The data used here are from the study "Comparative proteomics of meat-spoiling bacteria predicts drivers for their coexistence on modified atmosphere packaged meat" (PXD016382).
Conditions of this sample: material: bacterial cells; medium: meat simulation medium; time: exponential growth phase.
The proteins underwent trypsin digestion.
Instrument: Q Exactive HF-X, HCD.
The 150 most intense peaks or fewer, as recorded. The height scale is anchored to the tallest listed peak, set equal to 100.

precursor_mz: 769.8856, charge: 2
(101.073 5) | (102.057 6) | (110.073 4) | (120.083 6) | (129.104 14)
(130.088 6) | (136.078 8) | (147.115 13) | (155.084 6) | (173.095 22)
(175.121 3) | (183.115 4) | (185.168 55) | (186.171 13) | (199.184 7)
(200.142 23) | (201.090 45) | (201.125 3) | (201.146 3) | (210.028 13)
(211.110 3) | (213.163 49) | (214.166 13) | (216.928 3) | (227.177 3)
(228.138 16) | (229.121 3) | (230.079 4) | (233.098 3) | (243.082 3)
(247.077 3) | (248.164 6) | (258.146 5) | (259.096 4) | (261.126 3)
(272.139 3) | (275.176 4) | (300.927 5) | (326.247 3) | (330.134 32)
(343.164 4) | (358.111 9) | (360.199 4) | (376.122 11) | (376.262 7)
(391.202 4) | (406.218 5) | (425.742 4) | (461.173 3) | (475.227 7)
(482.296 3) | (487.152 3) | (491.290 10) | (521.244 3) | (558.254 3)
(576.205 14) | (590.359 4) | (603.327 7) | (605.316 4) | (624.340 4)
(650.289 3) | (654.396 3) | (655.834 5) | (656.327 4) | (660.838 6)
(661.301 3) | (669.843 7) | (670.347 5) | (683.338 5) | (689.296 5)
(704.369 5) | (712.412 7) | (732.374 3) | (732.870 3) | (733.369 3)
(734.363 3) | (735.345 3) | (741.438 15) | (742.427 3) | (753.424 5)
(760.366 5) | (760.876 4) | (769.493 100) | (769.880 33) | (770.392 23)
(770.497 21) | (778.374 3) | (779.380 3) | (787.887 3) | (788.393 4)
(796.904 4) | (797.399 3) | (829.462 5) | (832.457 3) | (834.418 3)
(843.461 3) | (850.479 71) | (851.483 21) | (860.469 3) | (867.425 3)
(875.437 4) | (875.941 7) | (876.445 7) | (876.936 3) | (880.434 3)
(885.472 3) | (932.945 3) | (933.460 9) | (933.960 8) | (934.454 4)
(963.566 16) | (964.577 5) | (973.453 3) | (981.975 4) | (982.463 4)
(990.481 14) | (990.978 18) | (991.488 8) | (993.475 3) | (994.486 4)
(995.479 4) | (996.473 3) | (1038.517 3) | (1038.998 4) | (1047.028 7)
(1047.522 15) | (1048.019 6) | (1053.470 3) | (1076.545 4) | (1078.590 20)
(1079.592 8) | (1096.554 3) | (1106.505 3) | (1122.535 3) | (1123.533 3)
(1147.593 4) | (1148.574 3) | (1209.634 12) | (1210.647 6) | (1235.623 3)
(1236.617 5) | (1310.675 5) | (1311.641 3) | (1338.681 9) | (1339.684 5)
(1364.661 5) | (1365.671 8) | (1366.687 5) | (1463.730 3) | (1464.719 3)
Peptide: AEEMDLPYVDKTK, probability 99%
PTMs: none; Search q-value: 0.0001; Source protein: Fe-S cluster assembly protein SufD (sufD, A0A1D2LDN5); Protein positions: 38-50; Species: Brochothrix thermosphacta; Order not fixed by the main ion series: none
Peak assignments: 147.115 y1; 248.164 y2; 376.262 y3; 491.290 y4; 590.359 y5; 753.424 y6; 850.479 y7; 425.742 y7^2; 963.566 y8; 1078.590 y9; 1209.634 y10; 605.316 y10^2; 1338.681 y11; 669.843 y11^2; 734.363 y12^2; 201.090 b2; 330.134 b3; 461.173 b4; 576.205 b5; 689.296 b6; 129.104 y1-H2O; 130.088 y1-NH3; 660.838 y11-H2O^2; 173.095 a2; 769.880 parent^2; 358.111 internal-EMD-H2O; 360.199 internal-PYV; 376.122 internal-EMD; 475.227 internal-PYVD; 704.369 internal-PYVDKT; 102.057 imm E; 136.078 imm Y; 670.347 y11^2 M+1; 851.483 y7 M+1; 964.577 y8 M+1; 1079.592 y9 M+1; 1210.647 y10 M+1; 1339.684 y11 M+1